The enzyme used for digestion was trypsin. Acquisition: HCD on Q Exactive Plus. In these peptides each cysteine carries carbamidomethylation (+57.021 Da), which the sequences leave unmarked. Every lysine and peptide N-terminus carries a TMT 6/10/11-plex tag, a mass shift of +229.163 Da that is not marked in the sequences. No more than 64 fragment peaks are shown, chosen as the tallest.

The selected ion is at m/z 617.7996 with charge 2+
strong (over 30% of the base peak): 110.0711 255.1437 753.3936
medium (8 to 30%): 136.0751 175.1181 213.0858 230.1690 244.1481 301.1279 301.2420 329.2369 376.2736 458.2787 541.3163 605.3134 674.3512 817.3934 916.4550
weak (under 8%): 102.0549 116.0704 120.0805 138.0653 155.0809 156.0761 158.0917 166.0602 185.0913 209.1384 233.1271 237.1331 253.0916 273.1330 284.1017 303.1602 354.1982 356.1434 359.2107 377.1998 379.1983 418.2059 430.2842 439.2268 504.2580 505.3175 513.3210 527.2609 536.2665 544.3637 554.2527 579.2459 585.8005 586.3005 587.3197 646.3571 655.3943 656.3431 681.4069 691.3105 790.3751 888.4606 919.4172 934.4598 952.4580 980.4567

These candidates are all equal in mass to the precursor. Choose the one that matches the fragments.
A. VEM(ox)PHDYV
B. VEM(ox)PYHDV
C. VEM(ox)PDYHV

The peptide is VEM(ox)PDYHV (C). How many b and y ions match? 3 for A, 3 for B and 7 for C.

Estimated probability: 0.98
Assignments:
- 255.1437: y2 +HV
- 418.2059: y3 +Y
- 329.2369: b1 +V
- 458.2787: b2 +E
- 605.3134: b3 +M(ox)
- 817.3934: b5 +PD
- 980.4567: b6 +Y
- 237.1331: y2-H2O
- 541.3163: b3-CH4SO
- 753.3936: b5-CH4SO
- 916.4550: b6-CH4SO
- 301.2420: a1
- 430.2842: a2
- 952.4580: a6
- 585.8005: parent-CH4SO^2
- 185.0913: int PD-CO
- 213.0858: int PD
- 273.1330: int YH-CO
- 301.1279: int YH
- 102.0549: imm E
- 110.0711: imm H
- 136.0751: imm Y
- 230.1690: intact tag
- 586.3005: parent-CH4SO^2 M+1